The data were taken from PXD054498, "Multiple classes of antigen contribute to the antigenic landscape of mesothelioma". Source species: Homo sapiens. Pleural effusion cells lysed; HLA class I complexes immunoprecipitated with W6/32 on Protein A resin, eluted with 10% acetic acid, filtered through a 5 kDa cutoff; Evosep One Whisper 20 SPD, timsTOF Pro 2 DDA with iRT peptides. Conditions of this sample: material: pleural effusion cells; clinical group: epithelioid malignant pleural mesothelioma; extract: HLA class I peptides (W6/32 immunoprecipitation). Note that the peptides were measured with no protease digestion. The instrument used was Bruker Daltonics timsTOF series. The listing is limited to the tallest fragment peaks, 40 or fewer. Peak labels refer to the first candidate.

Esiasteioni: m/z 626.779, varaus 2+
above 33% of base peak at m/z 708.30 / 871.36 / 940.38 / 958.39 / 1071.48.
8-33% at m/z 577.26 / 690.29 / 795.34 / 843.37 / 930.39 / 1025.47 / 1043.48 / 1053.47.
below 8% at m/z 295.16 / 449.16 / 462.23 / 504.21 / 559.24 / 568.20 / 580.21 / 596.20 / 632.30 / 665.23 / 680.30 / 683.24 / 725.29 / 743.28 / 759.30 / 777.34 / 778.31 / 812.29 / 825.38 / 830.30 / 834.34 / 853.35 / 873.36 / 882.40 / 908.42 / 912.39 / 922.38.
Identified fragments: y2 = 295.16; b4 = 462.23; b5 = 577.26; b6 = 708.30; b7 = 871.36; b8 = 958.39; b9 = 1071.48; b5-H2O = 559.24; b6-H2O = 690.29; b7-H2O = 853.35; b8-H2O = 940.38; b9-H2O = 1053.47; a6 = 680.30; a7 = 843.37; a8 = 930.39; a9 = 1043.48; int FADD = 449.16
Interpretation: KFADDMYSLY
ID confidence: 0.99
Modified residues: none
Formula: C58H81N11O18S
Share of listed intensity explained: 82%
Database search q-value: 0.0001
Precursor neutral mass: 1251.543 Da